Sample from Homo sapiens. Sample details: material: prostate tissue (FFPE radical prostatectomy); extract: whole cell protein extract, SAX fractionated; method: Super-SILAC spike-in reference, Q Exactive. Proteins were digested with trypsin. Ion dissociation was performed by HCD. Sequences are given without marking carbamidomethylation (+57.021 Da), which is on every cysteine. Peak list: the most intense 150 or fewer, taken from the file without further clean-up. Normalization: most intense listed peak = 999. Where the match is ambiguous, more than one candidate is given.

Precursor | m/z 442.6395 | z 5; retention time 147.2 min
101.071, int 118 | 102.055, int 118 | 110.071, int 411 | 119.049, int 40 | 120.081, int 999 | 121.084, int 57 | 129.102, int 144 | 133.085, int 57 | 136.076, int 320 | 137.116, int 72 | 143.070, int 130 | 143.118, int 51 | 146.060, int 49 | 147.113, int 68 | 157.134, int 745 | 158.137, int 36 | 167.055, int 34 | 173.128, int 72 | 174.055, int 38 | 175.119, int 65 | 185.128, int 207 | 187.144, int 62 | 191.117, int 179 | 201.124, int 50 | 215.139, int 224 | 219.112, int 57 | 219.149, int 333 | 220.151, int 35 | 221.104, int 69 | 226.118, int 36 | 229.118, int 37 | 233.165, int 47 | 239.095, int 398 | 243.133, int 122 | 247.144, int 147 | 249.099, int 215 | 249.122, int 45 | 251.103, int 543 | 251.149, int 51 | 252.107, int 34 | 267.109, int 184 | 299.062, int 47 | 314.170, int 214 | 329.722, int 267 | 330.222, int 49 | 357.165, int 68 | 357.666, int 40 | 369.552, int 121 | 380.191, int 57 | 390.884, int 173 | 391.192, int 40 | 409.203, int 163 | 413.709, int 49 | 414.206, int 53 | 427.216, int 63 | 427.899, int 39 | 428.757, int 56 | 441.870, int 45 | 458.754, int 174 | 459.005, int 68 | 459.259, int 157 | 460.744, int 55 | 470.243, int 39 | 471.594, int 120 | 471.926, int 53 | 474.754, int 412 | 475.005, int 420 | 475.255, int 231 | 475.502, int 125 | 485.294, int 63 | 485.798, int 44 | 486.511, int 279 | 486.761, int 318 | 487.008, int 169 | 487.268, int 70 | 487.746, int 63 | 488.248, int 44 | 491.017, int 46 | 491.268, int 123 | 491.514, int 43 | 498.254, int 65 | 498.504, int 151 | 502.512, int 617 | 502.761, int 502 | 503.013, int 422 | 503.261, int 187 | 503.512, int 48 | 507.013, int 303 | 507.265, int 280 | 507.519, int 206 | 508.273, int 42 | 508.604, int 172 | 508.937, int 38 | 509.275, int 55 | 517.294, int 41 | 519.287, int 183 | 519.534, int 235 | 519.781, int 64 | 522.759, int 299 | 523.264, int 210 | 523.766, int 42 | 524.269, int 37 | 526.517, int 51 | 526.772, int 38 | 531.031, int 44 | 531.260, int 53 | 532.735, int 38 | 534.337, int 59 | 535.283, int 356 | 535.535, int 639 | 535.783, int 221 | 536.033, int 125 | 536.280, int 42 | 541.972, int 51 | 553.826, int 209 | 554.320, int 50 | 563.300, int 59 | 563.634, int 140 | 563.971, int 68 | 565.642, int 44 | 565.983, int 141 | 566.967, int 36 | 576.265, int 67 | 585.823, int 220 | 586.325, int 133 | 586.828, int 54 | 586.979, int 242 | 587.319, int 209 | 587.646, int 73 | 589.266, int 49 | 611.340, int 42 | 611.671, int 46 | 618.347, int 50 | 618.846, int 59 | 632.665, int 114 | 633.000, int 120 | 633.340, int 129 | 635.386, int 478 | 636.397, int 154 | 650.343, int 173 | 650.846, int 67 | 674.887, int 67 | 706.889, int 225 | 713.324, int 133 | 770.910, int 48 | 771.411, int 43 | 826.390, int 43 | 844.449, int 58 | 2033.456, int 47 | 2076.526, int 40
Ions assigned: y1 +R 175.119, y5^2+ 329.722, y7^2+ +M(ox)D 460.744, y8^2+ +I 517.294, y9^2+ +H 585.823, y9^3+ 390.884, y10^2+ +E 650.343, y11^2+ +L 706.889, y11^3+ 471.594, y12^2+ +Q 770.910, y13^2+ +F 844.449, y13^3+ 563.300, y14^3+ +A 586.979, y15^3+ +H 632.665, b2 +AL 185.128, b3 +E 314.170, b4^2+ +H 226.118, y8-CH4SO^2+ 485.294, y9-CH4SO^2+ 553.826, y10-CH4SO^2+ 618.347, y11-CH4SO^2+ 674.887, a2 157.134, internal LEH 380.191, imm Q 101.071, imm E 102.055, imm H 110.071, imm F 120.081, imm F M+1 121.084, a2 M+1 158.137, y5^2+ M+1 330.222, y11^3+ M+1 471.926, y8-CH4SO^2+ M+1 485.798, y9^2+ M+1 586.325, y9^2+ M+2 586.828, y14^3+ M+1 587.319, y10-CH4SO^2+ M+1 618.846, y15^3+ M+1 633.000, y15^3+ M+2 633.340, y10^2+ M+1 650.846, y12^2+ M+1 771.411
Interpretation: ALEHAFQLEHIM(ox)DLTRLR
P(correct): 99%
Theoretical neutral mass: 2208.1474 Da
Matched intensity: 29%
Protein's organism: Homo sapiens
Neutral mass: 2208.161 Da
Residues whose order the peaks leave open: A1-L2, M12-D13, L14-L17